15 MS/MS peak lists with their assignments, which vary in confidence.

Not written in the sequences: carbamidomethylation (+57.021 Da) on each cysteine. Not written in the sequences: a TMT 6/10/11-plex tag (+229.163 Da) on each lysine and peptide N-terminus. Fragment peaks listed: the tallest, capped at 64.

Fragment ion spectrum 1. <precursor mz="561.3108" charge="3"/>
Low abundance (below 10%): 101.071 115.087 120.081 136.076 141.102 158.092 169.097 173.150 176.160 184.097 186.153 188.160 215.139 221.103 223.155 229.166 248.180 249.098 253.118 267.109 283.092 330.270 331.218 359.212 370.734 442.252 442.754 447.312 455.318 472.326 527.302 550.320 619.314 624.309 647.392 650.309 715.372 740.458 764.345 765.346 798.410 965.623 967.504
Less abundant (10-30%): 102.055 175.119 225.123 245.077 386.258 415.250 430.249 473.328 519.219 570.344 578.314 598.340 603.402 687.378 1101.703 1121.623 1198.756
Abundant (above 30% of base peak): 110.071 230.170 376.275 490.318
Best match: unknown
Neutral mass: 1680.911 Da

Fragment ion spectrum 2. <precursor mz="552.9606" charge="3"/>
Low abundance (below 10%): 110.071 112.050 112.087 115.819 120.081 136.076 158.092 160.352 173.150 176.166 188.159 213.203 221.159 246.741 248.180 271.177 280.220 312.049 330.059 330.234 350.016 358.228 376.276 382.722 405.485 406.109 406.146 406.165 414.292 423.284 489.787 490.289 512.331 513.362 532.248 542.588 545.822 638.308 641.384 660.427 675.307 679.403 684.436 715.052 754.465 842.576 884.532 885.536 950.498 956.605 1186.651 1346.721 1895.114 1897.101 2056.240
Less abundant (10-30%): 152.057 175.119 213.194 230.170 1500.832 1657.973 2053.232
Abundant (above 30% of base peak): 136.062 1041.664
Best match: ALVFVDNHDNQR (about even)
Neutral mass: 1655.860 Da
Annotation: 230.170 is cleaved tag, 175.119 is y1, 110.071 is Imm-H, 513.362 is b3, 120.081 is Imm-F, 158.092 is y1-NH3, 660.427 is b4, 414.292 is b2, 112.087 is Imm-R-NH3, 532.248 is y4

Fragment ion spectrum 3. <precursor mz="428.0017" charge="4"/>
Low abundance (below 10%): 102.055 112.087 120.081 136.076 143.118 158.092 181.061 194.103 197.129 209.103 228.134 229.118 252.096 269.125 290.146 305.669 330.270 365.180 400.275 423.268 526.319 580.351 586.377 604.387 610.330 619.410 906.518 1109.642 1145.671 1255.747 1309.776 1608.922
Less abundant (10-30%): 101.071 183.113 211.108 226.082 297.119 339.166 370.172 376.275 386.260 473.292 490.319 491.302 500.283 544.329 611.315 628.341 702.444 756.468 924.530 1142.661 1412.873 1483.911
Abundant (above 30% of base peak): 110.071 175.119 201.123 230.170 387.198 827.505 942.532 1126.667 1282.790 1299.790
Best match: M(ox)SFQKILPDR (highly likely)
Modified residues: oxidation on M1
Bonds covered: 4 of 9
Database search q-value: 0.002
Neutral mass: 1707.978 Da
Order taken from the database: M1-I6
Annotation: 230.170 is cleaved tag, 387.198 is y3, 175.119 is y1, 500.283 is y4, 101.071 is Imm-Q, 370.172 is y3-NH3, 194.103 is y3++, 120.081 is Imm-F, 112.087 is Imm-R-NH3, 158.092 is y1-NH3, 290.146 is y2

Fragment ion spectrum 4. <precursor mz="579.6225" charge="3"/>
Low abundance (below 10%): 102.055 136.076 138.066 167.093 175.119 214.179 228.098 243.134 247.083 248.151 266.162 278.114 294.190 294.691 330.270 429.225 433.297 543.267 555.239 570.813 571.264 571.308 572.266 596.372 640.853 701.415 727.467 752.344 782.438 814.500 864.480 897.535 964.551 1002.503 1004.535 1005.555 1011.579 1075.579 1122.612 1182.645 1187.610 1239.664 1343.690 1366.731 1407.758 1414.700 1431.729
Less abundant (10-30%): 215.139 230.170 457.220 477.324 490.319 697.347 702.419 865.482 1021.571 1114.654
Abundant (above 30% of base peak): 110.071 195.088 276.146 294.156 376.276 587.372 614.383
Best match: no confident match
Neutral mass: 1735.846 Da

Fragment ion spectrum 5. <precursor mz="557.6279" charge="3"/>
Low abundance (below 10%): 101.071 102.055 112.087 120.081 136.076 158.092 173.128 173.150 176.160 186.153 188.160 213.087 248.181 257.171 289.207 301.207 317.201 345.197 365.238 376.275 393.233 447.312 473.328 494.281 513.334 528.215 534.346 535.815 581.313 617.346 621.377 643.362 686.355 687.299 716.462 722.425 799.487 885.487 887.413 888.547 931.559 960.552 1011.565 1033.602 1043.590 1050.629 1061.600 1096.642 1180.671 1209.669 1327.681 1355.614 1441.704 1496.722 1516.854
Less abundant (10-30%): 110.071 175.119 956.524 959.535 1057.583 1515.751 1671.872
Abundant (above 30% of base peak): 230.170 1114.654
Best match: DKGSNTFQCR (more likely than not)
Neutral mass: 1669.862 Da
Annotation: 230.170 is cleaved tag, 175.119 is y1, 1061.600 is b6, 1033.602 is a6, 317.201 is a1, 158.092 is y1-NH3, 960.552 is b5, 120.081 is Imm-F, 112.087 is Imm-R-NH3, 1043.590 is b6-H2O, 345.197 is b1, 101.071 is Imm-Q

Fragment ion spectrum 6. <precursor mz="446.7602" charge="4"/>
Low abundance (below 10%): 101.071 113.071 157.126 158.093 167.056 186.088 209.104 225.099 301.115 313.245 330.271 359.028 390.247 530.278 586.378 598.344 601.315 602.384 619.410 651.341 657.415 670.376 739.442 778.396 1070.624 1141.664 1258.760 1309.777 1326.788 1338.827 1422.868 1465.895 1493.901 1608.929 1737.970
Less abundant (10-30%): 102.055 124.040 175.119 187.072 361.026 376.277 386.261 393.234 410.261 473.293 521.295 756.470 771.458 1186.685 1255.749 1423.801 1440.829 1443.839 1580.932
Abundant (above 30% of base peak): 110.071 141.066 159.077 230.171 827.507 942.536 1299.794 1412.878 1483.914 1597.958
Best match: no confident match
Neutral mass: 1783.012 Da

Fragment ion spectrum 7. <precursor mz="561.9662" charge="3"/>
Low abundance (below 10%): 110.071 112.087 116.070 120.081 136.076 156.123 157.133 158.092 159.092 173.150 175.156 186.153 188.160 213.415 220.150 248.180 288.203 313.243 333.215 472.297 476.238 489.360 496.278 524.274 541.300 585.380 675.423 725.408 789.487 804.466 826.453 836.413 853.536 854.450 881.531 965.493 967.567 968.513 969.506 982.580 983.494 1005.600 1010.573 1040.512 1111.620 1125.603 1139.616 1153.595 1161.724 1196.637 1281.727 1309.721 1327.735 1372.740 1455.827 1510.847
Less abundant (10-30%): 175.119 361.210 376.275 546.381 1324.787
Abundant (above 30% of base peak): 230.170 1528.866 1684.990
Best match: none found
Neutral mass: 1682.877 Da

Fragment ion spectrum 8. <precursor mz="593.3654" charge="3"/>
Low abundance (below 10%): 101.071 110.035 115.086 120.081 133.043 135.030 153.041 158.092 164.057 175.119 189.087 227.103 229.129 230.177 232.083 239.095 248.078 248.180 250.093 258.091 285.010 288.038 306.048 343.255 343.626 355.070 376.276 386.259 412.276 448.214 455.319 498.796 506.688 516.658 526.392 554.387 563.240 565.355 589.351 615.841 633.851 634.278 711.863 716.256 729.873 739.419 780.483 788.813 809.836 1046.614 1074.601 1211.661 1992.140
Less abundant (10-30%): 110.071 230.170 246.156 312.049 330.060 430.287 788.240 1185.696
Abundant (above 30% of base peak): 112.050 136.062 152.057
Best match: no confident match
Neutral mass: 1777.074 Da

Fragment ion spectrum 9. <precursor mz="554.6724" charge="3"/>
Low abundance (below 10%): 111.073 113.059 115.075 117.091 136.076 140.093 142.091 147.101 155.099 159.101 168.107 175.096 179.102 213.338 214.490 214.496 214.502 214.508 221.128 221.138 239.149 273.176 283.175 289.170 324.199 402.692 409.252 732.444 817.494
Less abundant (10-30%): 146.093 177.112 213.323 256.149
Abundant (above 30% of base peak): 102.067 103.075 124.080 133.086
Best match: none found
Neutral mass: 1660.995 Da

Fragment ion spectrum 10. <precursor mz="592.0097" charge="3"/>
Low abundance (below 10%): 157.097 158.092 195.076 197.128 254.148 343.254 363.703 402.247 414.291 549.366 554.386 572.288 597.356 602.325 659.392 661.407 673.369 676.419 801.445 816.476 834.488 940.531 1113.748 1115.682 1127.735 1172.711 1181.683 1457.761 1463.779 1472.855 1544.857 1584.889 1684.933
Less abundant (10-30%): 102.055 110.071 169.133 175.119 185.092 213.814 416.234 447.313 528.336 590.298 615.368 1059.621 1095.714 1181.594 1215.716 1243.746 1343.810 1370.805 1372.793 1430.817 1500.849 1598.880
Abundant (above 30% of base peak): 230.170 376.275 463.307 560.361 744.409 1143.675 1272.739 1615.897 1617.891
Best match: LANSEPVGTQTAK (almost certain)
Modified residues: only the fixed ones
Bonds covered: 9 of 12
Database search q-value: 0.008
Neutral mass: 1773.007 Da
Order taken from the database: P6-V7, G8-T9, Q10-T11
Annotation: 744.409 is b5, 230.170 is cleaved tag, 376.275 is y1, 447.313 is y2, 615.368 is b4, 528.336 is b3, 416.234 is y10+++, 102.055 is Imm-E, 834.488 is y6, 676.419 is y4, 597.356 is b4-H2O, 816.476 is y6-H2O, 414.291 is b2, 343.254 is b1, 254.148 is int(PVG), 940.531 is b7, 659.392 is y4-NH3

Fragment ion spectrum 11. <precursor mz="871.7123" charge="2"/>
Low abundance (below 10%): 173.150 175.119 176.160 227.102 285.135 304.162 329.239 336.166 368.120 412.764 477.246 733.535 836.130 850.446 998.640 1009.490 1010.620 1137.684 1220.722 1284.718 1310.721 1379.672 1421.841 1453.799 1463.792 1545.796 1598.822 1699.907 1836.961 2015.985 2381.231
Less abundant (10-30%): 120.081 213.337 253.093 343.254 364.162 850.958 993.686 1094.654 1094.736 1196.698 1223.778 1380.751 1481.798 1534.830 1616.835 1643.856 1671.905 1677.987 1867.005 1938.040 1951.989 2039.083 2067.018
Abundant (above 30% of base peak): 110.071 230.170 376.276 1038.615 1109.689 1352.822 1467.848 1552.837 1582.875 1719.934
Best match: none found
Neutral mass: 1741.410 Da

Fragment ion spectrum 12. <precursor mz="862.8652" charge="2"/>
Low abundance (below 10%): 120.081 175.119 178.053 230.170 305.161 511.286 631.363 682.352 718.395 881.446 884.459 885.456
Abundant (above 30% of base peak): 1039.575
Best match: no confident match
Neutral mass: 1723.716 Da

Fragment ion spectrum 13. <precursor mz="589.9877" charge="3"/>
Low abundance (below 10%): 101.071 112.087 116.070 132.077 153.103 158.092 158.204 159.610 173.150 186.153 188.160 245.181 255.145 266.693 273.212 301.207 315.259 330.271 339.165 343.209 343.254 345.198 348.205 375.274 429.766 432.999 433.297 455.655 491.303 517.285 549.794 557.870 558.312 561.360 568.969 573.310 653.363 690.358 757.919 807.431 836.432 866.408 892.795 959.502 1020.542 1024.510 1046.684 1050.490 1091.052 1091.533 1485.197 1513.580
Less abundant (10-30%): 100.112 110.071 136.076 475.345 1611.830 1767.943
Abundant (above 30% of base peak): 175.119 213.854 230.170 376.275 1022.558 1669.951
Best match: no peptide assigned
Neutral mass: 1766.941 Da

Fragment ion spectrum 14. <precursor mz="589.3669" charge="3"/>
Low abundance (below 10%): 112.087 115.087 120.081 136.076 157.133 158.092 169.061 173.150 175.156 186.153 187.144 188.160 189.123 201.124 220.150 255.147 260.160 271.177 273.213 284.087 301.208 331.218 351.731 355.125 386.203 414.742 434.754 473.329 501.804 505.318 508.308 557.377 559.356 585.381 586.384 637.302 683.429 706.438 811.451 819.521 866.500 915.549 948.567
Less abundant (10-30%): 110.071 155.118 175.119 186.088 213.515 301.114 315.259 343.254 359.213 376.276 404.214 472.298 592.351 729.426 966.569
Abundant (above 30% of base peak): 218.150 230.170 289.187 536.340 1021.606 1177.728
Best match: unidentified
Neutral mass: 1765.079 Da

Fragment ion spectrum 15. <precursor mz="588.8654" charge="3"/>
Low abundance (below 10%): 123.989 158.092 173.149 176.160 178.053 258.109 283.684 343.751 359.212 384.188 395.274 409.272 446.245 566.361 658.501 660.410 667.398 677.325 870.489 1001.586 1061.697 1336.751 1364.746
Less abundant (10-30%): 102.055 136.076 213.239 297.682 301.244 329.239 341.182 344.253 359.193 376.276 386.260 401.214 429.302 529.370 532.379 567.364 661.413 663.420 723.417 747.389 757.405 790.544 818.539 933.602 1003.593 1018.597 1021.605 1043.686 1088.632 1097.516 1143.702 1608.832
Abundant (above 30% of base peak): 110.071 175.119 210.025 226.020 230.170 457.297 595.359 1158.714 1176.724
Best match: none found
Neutral mass: 1763.574 Da

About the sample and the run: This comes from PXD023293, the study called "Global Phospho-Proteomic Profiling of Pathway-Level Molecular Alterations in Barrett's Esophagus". Species: Homo sapiens. Protein cleavage by trypsin. The instrument used was Q Exactive HF-X. These are deconvoluted peaks, so an ion of higher charge, the precursor included, can appear at its 1+ m/z.